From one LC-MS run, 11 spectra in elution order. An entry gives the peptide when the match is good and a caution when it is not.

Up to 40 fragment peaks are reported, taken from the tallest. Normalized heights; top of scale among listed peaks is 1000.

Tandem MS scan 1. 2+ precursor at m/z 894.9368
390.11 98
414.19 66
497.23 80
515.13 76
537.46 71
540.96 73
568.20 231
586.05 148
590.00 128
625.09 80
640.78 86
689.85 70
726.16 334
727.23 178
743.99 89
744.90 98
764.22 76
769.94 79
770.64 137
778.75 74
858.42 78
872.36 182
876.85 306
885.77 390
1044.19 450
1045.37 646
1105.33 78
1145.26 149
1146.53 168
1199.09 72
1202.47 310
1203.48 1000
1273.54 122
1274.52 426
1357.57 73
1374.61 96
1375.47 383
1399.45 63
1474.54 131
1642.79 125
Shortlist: {"GGTVVTAGTPEEVAENEK picked at isotope +1": "80%", "GGTVVTAGTPEEVAEN(+0.98)EK": "10%"}
Deamidation and a 13C precursor both add about 1 Da.
Ions assigned (best match): y3 at 390.11, b5 at 414.19, b6-H2O at 497.23, b6 at 515.13, b7-H2O at 568.20, b7 at 586.05, y5 at 590.00, b8-H2O at 625.09, b9-H2O at 726.16, b9-H2O M+1 at 727.23, b9 at 743.99, y9 at 1044.19, y10 at 1145.26, y11 at 1202.47, y12 at 1273.54, y13-NH3 at 1357.57, y13 at 1374.61

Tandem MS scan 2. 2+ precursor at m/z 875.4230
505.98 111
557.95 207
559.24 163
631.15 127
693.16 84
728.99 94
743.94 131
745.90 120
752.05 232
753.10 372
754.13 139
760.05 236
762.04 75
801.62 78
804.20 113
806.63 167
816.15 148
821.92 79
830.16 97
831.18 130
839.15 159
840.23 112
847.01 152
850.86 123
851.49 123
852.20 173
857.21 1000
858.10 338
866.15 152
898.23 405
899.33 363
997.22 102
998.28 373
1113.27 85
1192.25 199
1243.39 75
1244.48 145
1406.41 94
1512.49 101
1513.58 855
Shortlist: {"HVGPDMDVPAGDIGVGGR picked at isotope +1": "90%"}
Ions assigned: b5 at 505.98, y6 at 557.95, b7 at 752.05, y10 at 898.23, y11 at 997.22, y13 at 1243.39, y16 at 1512.49

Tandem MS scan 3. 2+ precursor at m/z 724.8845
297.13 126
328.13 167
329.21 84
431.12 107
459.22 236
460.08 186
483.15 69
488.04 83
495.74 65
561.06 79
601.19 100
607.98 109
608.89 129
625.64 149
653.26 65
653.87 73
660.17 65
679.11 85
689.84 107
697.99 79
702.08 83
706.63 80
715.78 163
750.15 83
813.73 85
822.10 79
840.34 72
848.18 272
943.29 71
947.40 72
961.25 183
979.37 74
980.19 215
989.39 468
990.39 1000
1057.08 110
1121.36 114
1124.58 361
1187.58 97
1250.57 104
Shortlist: {"VVEMPAAAAGSGIFK picked at isotope +1": "70%", "PGGIYITSGIIDDK": "5%"}
More than one peptide fits the precursor and some of the fragments.
Ions assigned (best match): b3 at 328.13, a4 at 431.12, b4 at 459.22, y11(2+) at 495.74, y12(2+) at 561.06, y6 at 607.98, y13(2+) at 625.64, y7 at 679.11, b7 at 697.99, y8 at 750.15, b9-H2O at 822.10, b9 at 840.34, y11 at 989.39

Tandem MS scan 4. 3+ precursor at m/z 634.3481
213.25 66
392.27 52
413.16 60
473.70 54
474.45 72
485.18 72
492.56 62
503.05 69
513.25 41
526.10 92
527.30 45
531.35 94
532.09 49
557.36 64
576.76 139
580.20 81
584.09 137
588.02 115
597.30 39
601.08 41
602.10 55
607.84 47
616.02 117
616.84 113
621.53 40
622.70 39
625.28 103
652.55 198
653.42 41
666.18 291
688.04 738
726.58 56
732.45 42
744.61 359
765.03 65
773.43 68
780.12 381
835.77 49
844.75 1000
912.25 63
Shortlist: {"VLEAIAELDYRPNAVAR picked at isotope +1": "99%"}
Ions assigned: b2 at 213.25, b4 at 413.16, y8(2+) at 473.70, y5-NH3 at 513.25, b5 at 526.10, y9(2+) at 531.35, y10(2+) at 588.02, b6 at 597.30, y11(2+) at 652.55, y12(2+) at 688.04, y13(2+) at 744.61, y14(2+) at 780.12, y15(2+) at 844.75

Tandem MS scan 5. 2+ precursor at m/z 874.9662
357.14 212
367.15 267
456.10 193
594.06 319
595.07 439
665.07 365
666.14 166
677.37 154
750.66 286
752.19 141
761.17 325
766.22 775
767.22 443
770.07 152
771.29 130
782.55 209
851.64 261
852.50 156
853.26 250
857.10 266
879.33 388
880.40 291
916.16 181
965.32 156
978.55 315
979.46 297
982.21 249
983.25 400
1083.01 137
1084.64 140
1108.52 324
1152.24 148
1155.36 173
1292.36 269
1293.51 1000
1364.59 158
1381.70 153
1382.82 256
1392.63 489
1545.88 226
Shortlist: {"NLEVGQEVITAGGIYGK picked at isotope +1": "90%", "NLEVGQ(+0.98)EVITAGGIYGK": "5%"}
Deamidation and a 13C precursor both add about 1 Da.
Ions assigned (best match): b3 at 357.14, y3 at 367.15, b4 at 456.10, y6 at 594.06, y7 at 665.07, y7 M+1 at 666.14, b7-H2O at 752.19, y15(2+) at 761.17, y8 at 766.22, y8 M+1 at 767.22, b7 at 770.07, y9 at 879.33, b9-NH3 at 965.32, y10 at 978.55, b9 at 982.21, y13 at 1292.36, b14-NH3 at 1364.59, b14 at 1381.70

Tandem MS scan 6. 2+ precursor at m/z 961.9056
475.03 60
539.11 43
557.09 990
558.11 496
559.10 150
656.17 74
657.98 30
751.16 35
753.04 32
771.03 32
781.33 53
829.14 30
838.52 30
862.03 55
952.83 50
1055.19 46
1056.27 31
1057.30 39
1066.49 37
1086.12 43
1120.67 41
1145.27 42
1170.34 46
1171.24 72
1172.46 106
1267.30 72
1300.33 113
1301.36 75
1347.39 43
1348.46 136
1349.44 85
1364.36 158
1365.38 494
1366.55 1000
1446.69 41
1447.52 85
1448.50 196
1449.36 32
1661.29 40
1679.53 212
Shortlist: {"DDMIFEDC(+125.05)GNVPSEPK picked at isotope +2": "70%", "DDMIFEDC(+125.05)GN(+0.98)VPSEPK picked at isotope +1": "15%"}
Deamidation and a 13C precursor both add about 1 Da.
From protein: Sodium/potassium-transporting ATPase subunit beta-1 (Atp1b1, P14094)
Ions assigned (best match): b4 at 475.03, y5-H2O at 539.11, y5 at 557.09, y6 at 656.17, b6 at 751.16, y9 at 1055.19, y9 M+1 at 1056.27, y10 at 1170.34, b11-NH3 at 1347.39, b11 at 1364.36

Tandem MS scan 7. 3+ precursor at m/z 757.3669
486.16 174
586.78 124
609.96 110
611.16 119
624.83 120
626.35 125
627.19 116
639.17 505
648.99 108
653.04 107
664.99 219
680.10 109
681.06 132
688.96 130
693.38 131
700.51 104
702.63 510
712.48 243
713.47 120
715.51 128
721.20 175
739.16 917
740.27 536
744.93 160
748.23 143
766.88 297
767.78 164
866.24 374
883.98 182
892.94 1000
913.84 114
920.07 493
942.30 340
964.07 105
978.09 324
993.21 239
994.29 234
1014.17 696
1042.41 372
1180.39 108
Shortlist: {"GEEAVPHSWPWQVSLQYEK": "99%"}
Mass error: -0.7 ppm
From protein: Chymotrypsin-like elastase family member 3B (Cela3b, Q9CQ52)
Ions assigned: b5 at 486.16, y10(2+) at 639.17, y5 at 680.10, b12(2+) at 702.63, y12-H2O(2+) at 766.88, y7 at 866.24, y14(2+) at 892.94, y15(2+) at 942.30, y16(2+) at 978.09, b9 at 993.21, y8 at 994.29, y17(2+) at 1042.41, y9 at 1180.39

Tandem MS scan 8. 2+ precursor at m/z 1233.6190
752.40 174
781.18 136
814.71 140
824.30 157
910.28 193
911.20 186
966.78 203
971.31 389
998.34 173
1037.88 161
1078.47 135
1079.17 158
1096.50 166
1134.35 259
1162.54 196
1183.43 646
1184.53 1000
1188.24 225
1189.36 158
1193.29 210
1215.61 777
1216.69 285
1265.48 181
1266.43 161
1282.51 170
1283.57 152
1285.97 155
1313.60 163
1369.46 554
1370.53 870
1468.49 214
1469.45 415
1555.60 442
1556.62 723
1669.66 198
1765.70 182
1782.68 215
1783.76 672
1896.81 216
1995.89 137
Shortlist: {"AQGVDVINLSVGEPDFNTPDHIK picked at isotope +1": "70%", "AQGVDVINLSVGEPDFN(+0.98)TPDHIK": "15%"}
Deamidation and a 13C precursor both add about 1 Da.
Ions assigned (best match): y7 at 824.30, b9 at 910.28, y8 at 971.31, y18(2+) at 998.34, b11-H2O at 1078.47, b11 at 1096.50, y10 at 1183.43, b13-NH3 at 1265.48, b13-NH3 M+1 at 1266.43, b13 at 1282.51, b13 M+1 at 1283.57, y12 at 1369.46, y13 at 1468.49, y14 at 1555.60, y16-NH3 at 1765.70, y16 at 1782.68

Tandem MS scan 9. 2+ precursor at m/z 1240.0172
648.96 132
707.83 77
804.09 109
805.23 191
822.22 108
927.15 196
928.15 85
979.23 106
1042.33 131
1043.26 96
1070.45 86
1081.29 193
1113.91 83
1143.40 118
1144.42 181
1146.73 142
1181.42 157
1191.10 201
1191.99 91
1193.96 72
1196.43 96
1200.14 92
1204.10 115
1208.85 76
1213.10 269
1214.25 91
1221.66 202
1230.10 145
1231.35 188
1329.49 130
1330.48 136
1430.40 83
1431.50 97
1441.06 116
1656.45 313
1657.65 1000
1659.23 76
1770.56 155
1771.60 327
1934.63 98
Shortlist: {"SVMINYNPETVSTDYDMC(+125.05)DR picked at isotope +1": "99%"}
Ions assigned: y4 at 648.96, b7-H2O at 804.09, b7-NH3 at 805.23, b7 at 822.22, y6 at 927.15, y6 M+1 at 928.15, y7 at 1042.33, y7 M+1 at 1043.26, y17(2+) at 1081.29, y8 at 1143.40, y18(2+) at 1146.73, y10 at 1329.49, y11 at 1430.40, y13 at 1656.45, y14 at 1770.56

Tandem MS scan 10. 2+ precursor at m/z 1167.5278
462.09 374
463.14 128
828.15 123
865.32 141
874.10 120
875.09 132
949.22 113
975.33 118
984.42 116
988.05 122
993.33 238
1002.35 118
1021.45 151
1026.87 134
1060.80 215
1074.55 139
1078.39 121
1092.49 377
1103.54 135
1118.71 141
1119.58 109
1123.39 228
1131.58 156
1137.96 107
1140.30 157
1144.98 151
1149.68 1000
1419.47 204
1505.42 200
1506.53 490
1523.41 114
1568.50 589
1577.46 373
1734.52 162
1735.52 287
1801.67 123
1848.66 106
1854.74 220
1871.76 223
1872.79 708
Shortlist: {"EDQIISAASC(+125.05)TTN(+0.98)C(+125.05)LAPM(+15.99)AK": "70%", "EDQIISAASC(+125.05)TTNC(+125.05)LAPM(+15.99)AK picked at isotope +1": "10%"}
Deamidation and a 13C precursor both add about 1 Da.
Ions assigned (best match): y4 at 462.09, y4 M+1 at 463.14, b8 at 828.15, y7 at 874.10, y11 at 1419.47, y12 at 1506.53, y13 at 1577.46, y15 at 1735.52, b15 at 1801.67, y16 at 1848.66, b16-H2O at 1854.74, b16 at 1872.79

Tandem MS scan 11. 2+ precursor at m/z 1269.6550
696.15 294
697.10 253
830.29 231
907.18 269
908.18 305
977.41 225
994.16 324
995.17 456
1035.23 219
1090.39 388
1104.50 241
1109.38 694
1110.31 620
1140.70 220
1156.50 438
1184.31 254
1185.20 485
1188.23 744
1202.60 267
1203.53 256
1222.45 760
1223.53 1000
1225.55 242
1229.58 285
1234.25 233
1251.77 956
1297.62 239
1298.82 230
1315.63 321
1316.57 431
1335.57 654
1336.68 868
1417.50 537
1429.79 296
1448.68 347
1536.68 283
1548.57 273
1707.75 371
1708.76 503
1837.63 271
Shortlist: {"AIQFIQEGDSIILDSGSTTTEIAK picked at isotope +1": "90%"}
Ions assigned: b7 at 830.29, y9 at 907.18, y10-NH3 at 977.41, y11 at 1109.38, y11 M+1 at 1110.31, b11 at 1202.60, b11 M+1 at 1203.53, y12 at 1222.45, b12-H2O at 1297.62, b12-H2O M+1 at 1298.82, b12 at 1315.63, y13 at 1335.57, y14 at 1448.68, y17 at 1707.75

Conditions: The peptides come from proteins digested with trypsin. Peptides were fragmented with CID and the spectra were recorded on Orbitrap Fusion Lumos. MS2 resolution: low (0.5 m/z tolerance).